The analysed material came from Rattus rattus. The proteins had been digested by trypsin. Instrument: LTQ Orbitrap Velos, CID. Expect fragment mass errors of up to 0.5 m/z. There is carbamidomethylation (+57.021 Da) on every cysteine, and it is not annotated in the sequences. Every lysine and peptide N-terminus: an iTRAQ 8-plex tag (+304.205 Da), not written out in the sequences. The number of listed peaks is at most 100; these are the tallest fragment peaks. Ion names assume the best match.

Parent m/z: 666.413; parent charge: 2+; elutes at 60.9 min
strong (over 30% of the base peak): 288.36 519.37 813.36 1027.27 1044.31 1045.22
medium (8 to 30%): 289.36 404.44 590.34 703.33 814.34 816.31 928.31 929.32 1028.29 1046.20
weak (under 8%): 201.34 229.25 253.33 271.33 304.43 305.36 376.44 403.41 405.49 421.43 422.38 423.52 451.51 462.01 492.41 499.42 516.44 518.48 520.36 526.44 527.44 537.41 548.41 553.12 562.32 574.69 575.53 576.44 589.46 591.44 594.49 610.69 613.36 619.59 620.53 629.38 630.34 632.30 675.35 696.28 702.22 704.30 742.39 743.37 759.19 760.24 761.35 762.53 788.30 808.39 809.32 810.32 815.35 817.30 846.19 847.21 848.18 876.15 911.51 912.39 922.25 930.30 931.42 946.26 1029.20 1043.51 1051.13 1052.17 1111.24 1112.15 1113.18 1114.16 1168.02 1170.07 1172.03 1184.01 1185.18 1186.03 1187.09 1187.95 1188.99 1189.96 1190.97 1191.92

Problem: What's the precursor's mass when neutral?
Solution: Taking the proton mass 1.00728 off the m/z and then multiplying by 2 gives 1330.811 Da.

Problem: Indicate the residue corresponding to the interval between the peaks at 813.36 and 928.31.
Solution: The gap equals 114.95 and corresponds to aspartate (D), which has a residue mass of 115.03.

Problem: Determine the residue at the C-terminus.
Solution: Residue: arginine (R).

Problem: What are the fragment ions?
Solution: 288.36 y2+ +LR | 629.38 y5+ +LID | 742.39 y6+ +L | 813.36 y7+ +A | 928.31 y8+ +D | 404.44 b1+ +V | 519.37 b2+ +D | 590.34 b3+ +A | 703.33 b4+ +L | 816.31 b5+ +L | 1044.31 b7+ +ID | 405.49 b1+ iso1 | 520.36 b2+ iso1 | 591.44 b3+ iso1 | 704.30 b4+ iso1 | 743.37 y6+ iso1 | 814.34 y7+ iso1 | 817.30 b5+ iso1 | 1045.22 b7+ iso1

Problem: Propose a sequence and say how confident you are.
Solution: VDALLIDLR [high]